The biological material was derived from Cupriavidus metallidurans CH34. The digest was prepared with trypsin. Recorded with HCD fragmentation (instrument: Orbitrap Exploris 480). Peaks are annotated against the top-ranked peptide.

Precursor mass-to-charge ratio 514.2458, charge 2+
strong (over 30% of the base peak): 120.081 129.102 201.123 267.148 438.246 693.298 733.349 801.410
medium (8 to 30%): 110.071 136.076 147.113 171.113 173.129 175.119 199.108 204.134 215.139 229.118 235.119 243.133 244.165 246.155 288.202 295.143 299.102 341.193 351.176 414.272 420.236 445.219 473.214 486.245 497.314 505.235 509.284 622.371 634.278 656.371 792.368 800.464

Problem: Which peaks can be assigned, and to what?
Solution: 175.119 y1 | 505.235 y4 | 634.278 y5 | 733.349 y6 | 295.143 b2 | 267.148 a2 | 120.081 immonium F

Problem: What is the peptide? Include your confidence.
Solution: FFVESENR, secure

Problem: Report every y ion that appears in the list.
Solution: y1, y4, y5 and y6.

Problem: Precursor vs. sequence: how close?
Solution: The calculated value is m/z 514.2458, and the resulting error is 0.0 ppm.

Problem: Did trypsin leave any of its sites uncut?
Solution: Missed cleavages: none.

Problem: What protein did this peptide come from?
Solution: Large ribosomal subunit protein bL28 (rpmB, Q1LJD3), residues 38 to 45.